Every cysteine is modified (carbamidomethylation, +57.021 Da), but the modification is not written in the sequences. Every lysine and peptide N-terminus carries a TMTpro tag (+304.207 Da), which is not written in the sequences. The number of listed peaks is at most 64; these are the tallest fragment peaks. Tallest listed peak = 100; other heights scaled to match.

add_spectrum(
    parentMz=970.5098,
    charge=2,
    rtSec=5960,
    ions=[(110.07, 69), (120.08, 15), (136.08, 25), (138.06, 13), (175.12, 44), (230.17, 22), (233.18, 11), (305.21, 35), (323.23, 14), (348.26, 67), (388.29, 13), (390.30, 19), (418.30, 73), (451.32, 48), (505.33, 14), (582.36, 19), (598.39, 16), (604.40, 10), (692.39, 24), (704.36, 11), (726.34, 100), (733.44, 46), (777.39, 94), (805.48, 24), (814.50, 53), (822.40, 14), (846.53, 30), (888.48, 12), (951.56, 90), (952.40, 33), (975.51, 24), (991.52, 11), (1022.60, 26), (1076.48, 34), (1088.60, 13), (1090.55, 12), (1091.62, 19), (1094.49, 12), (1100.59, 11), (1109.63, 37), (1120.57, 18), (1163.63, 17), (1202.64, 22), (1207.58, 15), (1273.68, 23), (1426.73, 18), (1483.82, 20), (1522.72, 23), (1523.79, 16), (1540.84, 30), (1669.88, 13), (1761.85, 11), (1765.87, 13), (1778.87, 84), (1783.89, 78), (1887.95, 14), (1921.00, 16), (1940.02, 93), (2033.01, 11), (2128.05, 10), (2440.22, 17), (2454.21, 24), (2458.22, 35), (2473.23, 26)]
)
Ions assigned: y(1)+ (175.12); y(6)+ (777.39); y(8)+ (1094.49); y(9)+ (1207.58); y(12)+ (1522.72); b(1)+ (418.30); b(2)+ (505.33); b(3)+ (604.40); b(4)+ (733.44); b(5)+ (846.53); b(7)+ (1163.63); y(8)-H2O+ (1076.48); a(1)+ (390.30); precursor+ (1940.02); whole tag (305.21)
Best candidate: LSVEIW(ox)DWDLTSR
Estimated probability: 75%
Other candidates: none found

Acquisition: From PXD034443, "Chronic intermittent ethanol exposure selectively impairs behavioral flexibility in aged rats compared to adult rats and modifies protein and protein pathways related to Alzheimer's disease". Taxonomy: Rattus norvegicus. Experimental condition: material: hippocampus; time: young adult (8 weeks old at start); tmt mix: ethanol gavage and water gavage rats; fraction: 3. Digestion was done with trypsin. Acquired on Q Exactive HF.